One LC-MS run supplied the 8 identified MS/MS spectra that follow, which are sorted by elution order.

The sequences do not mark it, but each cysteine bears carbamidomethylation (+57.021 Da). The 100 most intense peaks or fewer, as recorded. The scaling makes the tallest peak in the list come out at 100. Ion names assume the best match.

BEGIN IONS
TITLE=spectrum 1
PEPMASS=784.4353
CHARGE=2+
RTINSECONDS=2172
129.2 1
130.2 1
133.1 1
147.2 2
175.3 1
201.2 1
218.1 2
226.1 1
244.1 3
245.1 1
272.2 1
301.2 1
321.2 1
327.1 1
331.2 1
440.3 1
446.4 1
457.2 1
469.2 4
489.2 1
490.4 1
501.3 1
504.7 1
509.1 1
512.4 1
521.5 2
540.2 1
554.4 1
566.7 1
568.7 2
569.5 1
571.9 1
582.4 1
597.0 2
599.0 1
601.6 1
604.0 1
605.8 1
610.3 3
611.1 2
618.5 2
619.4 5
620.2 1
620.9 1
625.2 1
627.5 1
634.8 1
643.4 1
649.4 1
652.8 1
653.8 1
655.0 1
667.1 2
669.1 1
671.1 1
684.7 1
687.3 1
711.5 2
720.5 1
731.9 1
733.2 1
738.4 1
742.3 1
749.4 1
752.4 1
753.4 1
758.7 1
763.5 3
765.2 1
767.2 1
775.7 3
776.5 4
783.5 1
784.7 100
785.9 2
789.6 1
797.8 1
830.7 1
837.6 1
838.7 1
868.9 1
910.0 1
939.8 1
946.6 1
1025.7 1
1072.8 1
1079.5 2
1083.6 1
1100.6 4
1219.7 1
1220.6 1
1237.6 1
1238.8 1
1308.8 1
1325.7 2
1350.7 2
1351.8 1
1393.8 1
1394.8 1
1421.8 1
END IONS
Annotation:
m/z 147.2: y1
m/z 218.1: y2
m/z 331.2: y3
m/z 489.2: y5
m/z 618.5: y6
m/z 738.4: b6
m/z 1079.5: b9
m/z 1237.6: b11
m/z 619.4: b11^2
m/z 1350.7: b12
m/z 1421.8: b13
m/z 711.5: b13^2
m/z 720.5: b6-H2O
m/z 1219.7: b11-H2O
m/z 1393.8: a13
m/z 775.7: precursor-H2O^2
m/z 1238.8: b11 iso1
m/z 1351.8: b12 iso1
Candidate peptides:
1) VMHRVDVIEGTLAK [confident]
Theoretical neutral mass: 1566.8552 Da
Residues whose order the peaks leave open: V1-D6, V7-I8, G10-T11

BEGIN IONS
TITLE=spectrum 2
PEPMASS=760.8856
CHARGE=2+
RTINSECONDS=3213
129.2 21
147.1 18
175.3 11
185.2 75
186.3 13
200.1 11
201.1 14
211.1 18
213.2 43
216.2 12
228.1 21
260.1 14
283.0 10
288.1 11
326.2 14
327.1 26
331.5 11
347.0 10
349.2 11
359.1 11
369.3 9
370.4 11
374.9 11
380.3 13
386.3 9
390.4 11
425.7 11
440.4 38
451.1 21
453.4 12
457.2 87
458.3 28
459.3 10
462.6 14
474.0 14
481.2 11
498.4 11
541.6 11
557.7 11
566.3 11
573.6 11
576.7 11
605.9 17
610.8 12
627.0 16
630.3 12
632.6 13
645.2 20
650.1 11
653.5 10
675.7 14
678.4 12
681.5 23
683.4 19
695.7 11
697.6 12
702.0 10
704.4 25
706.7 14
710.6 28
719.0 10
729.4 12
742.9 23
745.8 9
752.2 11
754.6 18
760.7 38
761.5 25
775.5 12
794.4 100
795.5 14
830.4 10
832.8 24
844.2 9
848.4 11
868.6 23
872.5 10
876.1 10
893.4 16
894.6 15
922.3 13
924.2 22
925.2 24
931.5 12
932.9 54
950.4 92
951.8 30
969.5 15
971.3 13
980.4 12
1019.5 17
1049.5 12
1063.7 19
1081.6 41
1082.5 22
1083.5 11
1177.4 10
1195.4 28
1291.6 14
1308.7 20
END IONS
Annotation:
m/z 147.1: y1
m/z 349.2: y3
m/z 369.3: y7^2
m/z 794.4: y8
m/z 893.4: y9
m/z 950.4: y10
m/z 1081.6: y11
m/z 1195.4: y12
m/z 1308.7: y13
m/z 704.4: y14^2
m/z 213.2: b2
m/z 326.2: b3
m/z 440.4: b4
m/z 129.2: y1-H2O
m/z 1291.6: y13-NH3
m/z 185.2: a2
m/z 752.2: precursor-H2O^2
m/z 795.5: y8 iso1
m/z 1082.5: y11 iso1
Candidate peptides:
1) IVINMGVGESTADSK [confident]
Theoretical neutral mass: 1519.7552 Da
Source protein: Large ribosomal subunit protein uL5 (rplE, A0A1S1P4W9)
Protein's organism: Methylorubrum extorquens
Residues whose order the peaks leave open: E9-A12, D13-S14

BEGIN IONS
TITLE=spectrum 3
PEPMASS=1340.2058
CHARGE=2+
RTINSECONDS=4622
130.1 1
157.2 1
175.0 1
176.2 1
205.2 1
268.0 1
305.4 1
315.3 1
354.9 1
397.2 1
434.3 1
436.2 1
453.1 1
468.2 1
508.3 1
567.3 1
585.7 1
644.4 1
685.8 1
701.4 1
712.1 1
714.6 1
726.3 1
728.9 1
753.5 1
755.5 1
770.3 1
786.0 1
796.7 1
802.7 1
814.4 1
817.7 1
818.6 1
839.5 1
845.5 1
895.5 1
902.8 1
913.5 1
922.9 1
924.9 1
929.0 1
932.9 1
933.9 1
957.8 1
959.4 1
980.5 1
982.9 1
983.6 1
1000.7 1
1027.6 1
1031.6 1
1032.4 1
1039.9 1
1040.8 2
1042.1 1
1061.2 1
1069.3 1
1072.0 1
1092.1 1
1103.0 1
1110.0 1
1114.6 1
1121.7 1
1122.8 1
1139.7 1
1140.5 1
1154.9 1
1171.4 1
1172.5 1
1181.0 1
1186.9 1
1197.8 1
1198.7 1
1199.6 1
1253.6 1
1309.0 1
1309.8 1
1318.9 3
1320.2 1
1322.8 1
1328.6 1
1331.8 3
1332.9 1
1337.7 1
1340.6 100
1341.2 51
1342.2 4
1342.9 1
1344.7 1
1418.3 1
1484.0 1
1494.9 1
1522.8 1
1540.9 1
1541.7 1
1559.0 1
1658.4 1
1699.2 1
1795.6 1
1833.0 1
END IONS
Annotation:
m/z 175.0: y1
m/z 453.1: y3
m/z 839.5: y7
m/z 1140.5: y10
m/z 1342.9: y12
m/z 1540.9: y14
m/z 1197.8: y22^2
m/z 157.2: b2
m/z 714.6: b7
m/z 983.6: b10
m/z 1139.7: b11
m/z 1337.7: b13
m/z 268.0: b3-H2O
m/z 1121.7: b11-H2O
Candidate peptides:
1) VGESVEIVGIRPTTTTTVTGVEMFR [confident]
Theoretical neutral mass: 2678.3949 Da
Residues whose order the peaks leave open: V1-G2, S4-I7, V8-I10, P12-T13, T16-V18, T19-E22, M23-F24

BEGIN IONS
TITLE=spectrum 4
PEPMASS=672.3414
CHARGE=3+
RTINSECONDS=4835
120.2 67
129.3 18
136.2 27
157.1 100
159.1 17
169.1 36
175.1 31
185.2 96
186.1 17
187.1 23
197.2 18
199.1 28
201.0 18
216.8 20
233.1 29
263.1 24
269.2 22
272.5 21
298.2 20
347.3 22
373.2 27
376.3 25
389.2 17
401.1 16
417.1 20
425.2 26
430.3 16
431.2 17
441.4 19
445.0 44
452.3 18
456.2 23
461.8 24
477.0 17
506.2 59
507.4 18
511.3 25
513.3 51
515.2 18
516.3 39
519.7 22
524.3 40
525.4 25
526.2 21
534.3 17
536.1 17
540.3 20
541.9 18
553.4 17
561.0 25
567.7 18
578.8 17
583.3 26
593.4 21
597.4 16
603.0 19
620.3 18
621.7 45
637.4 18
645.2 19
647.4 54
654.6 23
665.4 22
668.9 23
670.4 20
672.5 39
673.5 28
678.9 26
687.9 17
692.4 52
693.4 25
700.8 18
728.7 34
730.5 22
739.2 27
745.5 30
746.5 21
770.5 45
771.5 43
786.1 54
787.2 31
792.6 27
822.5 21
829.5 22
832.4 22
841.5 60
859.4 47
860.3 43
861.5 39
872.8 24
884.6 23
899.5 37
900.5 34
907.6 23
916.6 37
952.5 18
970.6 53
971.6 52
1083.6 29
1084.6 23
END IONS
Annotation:
m/z 175.1: y1
m/z 425.2: y3
m/z 540.3: y4
m/z 770.5: y6
m/z 899.5: y7
m/z 970.6: y8
m/z 1083.6: y9
m/z 621.7: y11^2
m/z 678.9: y12^2
m/z 728.7: y13^2
m/z 786.1: y14^2
m/z 859.4: y15^2
m/z 185.2: b2
m/z 298.2: b3
m/z 952.5: y8-H2O
m/z 157.1: a2 or y1-H2O
m/z 120.2: imm. F
m/z 1084.6: y9 iso1
Candidate peptides:
1) ALIFDVDGTLAETEDLHR [confident]
Theoretical neutral mass: 2014.0007 Da
Residues whose order the peaks leave open: A1-L2, G8-T9, T13-E14, L16-H17

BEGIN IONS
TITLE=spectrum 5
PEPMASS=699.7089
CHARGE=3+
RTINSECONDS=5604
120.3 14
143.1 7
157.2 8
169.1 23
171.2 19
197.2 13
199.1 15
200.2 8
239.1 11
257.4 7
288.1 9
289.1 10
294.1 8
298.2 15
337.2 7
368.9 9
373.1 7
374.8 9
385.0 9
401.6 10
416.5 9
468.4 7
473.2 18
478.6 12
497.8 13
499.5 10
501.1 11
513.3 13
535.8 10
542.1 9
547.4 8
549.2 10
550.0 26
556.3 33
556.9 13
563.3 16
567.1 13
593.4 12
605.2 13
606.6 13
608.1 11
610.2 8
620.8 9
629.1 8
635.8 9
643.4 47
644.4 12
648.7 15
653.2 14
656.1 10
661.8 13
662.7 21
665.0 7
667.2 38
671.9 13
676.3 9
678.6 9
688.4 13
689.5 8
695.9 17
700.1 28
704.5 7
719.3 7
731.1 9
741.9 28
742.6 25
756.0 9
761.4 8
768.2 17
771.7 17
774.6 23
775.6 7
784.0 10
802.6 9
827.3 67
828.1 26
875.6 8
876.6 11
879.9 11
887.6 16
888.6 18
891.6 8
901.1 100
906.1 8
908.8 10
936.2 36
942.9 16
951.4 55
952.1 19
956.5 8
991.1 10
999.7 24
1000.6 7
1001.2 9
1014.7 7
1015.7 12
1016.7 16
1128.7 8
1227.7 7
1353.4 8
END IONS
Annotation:
m/z 289.1: y3
m/z 473.2: y5
m/z 643.4: y7
m/z 774.6: y8
m/z 887.6: y9
m/z 1015.7: y10
m/z 741.9: y14^2
m/z 827.3: y16^2
m/z 951.4: y18^2
m/z 999.7: y19^2
m/z 197.2: b2
m/z 298.2: b3
m/z 888.6: b8
m/z 542.1: b10^2
m/z 157.2: y1-H2O
m/z 891.6: y17-H2O^2
m/z 120.3: imm. F
m/z 644.4: y7 iso1
Candidate peptides:
1) VPTFGICLGHQLMGLALGGR [confident]
Theoretical neutral mass: 2096.1023 Da
Source protein: Carbamoyl phosphate synthase small chain (carA, A0AAX3WGI1)
Protein's organism: Methylorubrum extorquens
Residues whose order the peaks leave open: G5-I6, C7-L8, G9-H10, G14-L15, A16-L17, G18-R20

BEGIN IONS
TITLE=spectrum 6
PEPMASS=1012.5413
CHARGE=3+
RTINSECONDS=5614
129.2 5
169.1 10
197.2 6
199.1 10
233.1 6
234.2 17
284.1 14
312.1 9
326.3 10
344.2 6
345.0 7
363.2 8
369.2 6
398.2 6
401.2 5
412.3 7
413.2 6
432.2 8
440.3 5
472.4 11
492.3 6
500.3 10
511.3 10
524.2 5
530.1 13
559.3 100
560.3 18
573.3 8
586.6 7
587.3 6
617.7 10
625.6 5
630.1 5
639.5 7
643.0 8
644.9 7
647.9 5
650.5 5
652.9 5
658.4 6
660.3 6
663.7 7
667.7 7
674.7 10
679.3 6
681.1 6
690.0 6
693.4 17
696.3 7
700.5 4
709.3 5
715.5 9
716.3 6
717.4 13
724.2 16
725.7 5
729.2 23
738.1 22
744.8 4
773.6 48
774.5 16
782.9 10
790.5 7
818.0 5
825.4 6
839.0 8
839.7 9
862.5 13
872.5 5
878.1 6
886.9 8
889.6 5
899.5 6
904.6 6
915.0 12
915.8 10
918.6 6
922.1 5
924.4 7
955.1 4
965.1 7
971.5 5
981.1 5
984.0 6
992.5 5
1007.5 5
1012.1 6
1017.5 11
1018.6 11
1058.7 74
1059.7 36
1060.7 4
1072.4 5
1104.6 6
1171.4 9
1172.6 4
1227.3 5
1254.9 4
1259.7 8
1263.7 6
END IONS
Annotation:
m/z 234.2: y2
m/z 363.2: y3
m/z 559.3: y5
m/z 658.4: y6
m/z 715.5: y7
m/z 862.5: y8
m/z 1058.7: y10
m/z 530.1: y10^2
m/z 199.1: b2
m/z 312.1: b3
m/z 440.3: b5
m/z 511.3: b6
m/z 904.6: b11
m/z 1017.5: b12
m/z 738.1: b17^2
m/z 773.6: b18^2
m/z 839.0: b19^2
m/z 889.6: b20^2
m/z 693.4: b16-H2O^2
m/z 560.3: y5 iso1
m/z 1059.7: y10 iso1
Candidate peptides:
1) VVIAGAGGAAHLPGMTAAMTSLPVFGVPVESK [confident]
Theoretical neutral mass: 3034.5984 Da
Source protein: N5-carboxyaminoimidazole ribonucleotide mutase (purE, A0A2N9AT94)
Protein's organism: Methylorubrum extorquens
Residues whose order the peaks leave open: A4-G5, G7-H11, P13-A17, S21-L22, P23-V24, P28-V29, S31-K32

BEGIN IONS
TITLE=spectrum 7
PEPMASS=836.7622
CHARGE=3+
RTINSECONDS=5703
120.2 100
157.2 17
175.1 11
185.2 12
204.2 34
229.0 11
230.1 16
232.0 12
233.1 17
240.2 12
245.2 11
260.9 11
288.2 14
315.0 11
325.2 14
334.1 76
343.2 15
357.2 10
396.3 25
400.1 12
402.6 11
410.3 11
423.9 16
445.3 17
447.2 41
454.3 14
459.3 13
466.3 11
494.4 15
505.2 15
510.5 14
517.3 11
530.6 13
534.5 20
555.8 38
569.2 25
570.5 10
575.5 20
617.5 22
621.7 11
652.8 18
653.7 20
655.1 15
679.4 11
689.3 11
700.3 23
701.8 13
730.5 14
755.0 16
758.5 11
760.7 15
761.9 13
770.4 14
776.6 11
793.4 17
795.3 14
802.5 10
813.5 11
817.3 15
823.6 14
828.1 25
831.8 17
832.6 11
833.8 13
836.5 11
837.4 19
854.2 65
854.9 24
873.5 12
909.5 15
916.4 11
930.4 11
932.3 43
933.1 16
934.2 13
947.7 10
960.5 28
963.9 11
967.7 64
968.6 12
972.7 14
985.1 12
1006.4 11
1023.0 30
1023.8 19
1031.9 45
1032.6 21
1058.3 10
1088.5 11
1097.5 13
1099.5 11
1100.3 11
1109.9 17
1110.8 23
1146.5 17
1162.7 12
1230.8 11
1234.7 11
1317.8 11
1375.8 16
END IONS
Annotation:
m/z 204.2: y2
m/z 617.5: y6
m/z 730.5: y7
m/z 916.4: y8
m/z 1230.8: y11
m/z 1317.8: y12
m/z 854.2: y16^2
m/z 932.3: y18^2
m/z 967.7: y19^2
m/z 334.1: b3
m/z 802.5: b8
m/z 447.2: y4 or b4
m/z 1031.9: y20^2 or b20^2
m/z 120.2: imm. F
Candidate peptides:
1) ADFIQAGVGQFGSGWAWLAVKDGK [confident]
Theoretical neutral mass: 2507.2597 Da
Source protein: Superoxide dismutase (sodB, A0A1S1P2J3)
Protein's organism: Methylorubrum extorquens
Residues whose order the peaks leave open: A1-F3, I4-Q5, G7-V8, G9-G12, G14-A16, A19-D22, G23-K24

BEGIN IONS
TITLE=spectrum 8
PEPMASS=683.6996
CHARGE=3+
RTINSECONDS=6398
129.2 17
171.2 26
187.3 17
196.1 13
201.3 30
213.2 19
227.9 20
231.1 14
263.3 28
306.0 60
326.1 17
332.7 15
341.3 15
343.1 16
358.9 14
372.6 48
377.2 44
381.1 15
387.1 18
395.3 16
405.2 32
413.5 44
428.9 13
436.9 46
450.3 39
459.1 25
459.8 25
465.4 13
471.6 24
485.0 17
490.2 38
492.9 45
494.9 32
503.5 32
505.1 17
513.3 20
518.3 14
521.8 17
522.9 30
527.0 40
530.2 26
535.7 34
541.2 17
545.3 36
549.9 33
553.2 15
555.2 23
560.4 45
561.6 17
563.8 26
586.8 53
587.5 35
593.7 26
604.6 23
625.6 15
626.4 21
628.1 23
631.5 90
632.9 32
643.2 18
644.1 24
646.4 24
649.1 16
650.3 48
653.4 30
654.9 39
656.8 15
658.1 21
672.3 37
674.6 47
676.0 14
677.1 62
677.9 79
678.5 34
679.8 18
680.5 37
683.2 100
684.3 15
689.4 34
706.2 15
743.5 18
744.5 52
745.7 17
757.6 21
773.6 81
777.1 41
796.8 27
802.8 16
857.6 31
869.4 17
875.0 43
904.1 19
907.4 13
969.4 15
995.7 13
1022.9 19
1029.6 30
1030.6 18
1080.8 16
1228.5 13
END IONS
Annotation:
m/z 503.5: y4
m/z 560.4: y5
m/z 631.5: y6
m/z 744.5: y7
m/z 857.6: y8
m/z 1029.6: y10
m/z 674.6: y13^2
m/z 773.6: y15^2
m/z 187.3: b2
m/z 405.2: b4
m/z 653.4: b13^2
m/z 129.2: y1-H2O
m/z 677.9: precursor-H2O^3
m/z 1030.6: y10 iso1
Candidate peptides:
1) VSFAVPTGNFGDILAGWVAK [confident]
Theoretical neutral mass: 2048.0731 Da
Residues whose order the peaks leave open: V1-S2, F3-A4, P6-T7, G8-F10, G11-D12, W17-K20

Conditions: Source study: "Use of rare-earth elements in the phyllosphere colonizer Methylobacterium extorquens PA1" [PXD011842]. The sample is from Methylorubrum extorquens PA1. Sample conditions: strain: PA1; material: bacterial cells. Proteins were digested with trypsin. Acquired on Orbitrap Fusion with HCD. Fragment tolerance: 0.5 m/z.